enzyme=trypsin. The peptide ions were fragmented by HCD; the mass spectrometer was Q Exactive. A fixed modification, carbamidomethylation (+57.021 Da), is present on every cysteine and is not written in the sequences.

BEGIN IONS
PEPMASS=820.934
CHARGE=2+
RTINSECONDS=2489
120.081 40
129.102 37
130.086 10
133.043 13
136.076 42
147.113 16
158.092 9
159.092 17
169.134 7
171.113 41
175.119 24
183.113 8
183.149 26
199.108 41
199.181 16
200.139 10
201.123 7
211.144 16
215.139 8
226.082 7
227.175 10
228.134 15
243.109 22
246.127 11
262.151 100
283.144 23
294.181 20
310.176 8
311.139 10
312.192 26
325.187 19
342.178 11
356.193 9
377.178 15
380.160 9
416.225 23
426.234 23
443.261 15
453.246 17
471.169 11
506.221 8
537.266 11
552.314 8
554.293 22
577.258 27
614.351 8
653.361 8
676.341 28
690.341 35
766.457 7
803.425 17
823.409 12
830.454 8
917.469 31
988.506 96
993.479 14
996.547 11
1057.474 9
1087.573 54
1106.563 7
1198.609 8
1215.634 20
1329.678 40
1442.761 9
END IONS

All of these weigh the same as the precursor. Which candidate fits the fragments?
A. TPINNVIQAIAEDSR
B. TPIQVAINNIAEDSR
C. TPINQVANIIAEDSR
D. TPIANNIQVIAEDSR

C, namely TPINQVANIIAEDSR.

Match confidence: 99%
Interpreted peaks:
y1 175.119
y2 262.151
y3 377.178
y4 506.221
y5 577.258
y6 690.341
y7 803.425
y8 917.469
y9 988.506
y10 1087.573
y11 1215.634
y12 1329.678
y13 1442.761
b2 199.108
b3 312.192
b4 426.234
b5 554.293
b6 653.361
y1-17 158.092
y11-17 1198.609
b3-18 294.181
b5-17 537.266
a2 171.113
internal-PI-28 183.149
internal-II-28 199.181
internal-IN-28 200.139
internal-PI 211.144
internal-II 227.175
internal-IN 228.134
internal-NQ 243.109
internal-PIN 325.187
internal-NQV 342.178
internal-INQ 356.193
internal-PINQ 453.246
internal-PINQV 552.314